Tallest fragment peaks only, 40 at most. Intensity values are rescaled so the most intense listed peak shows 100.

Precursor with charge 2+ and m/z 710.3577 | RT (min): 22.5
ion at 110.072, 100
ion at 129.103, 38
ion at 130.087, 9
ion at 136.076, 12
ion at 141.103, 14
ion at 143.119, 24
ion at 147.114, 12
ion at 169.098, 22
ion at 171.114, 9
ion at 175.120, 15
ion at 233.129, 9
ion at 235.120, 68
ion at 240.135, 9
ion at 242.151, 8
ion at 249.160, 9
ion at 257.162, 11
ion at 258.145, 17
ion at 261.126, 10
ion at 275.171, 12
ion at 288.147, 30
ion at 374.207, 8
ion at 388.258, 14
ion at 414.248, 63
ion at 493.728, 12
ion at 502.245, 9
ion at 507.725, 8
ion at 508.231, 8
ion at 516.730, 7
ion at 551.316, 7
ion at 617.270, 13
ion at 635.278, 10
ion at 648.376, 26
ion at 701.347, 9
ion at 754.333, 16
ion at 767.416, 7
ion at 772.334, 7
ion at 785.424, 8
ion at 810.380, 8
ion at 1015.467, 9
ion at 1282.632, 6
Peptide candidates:
* HPAVN[Deamidated]DHPYLQK | firm
Modified residues: deamidation on N5
Molecular formula: C64H94N18O19
Theoretical neutral mass: 1418.6943 Da
Mass error: +4.6 ppm
Explained intensity: 82%
Neutral mass: 1418.701 Da
Explained peaks:
110.07,H immonium
129.10,y1-H2O
130.09,y1-NH3
136.08,Y immonium
141.10,internal PA-CO
143.12,internal AV-CO
147.11,y1
169.10,internal PA
171.11,internal AV
233.13,internal PY-CO
235.12,b2
242.15,internal LQ
257.16,y2-H2O
258.15,y2-NH3
261.13,internal PY
275.17,y2
288.15,b3-H2O
374.21,internal PYL
388.26,y3
502.25,b5-H2O
507.73,b9-H2O(2+)
508.23,b9-H2O(2+)+i
516.73,b9(2+)
551.32,y4
617.27,b6-H2O
635.28,b6
648.38,y5
701.35,precursor-H2O(2+)
754.33,b7-H2O
772.33,b7
785.42,y6
1015.47,y8
1282.63,y11

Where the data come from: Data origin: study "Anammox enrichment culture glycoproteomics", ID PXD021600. Species listed for the study: Candidatus Kuenenia stuttgartensis and Candidatus Brocadia sapporoensis. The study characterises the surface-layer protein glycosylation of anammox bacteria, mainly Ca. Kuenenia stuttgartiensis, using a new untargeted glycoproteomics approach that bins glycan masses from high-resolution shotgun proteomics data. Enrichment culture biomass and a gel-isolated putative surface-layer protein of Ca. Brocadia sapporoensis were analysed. The sample: material: enrichment culture biomass. Protease used: trypsin. Note that the data were acquired on Q Exactive with HCD fragmentation.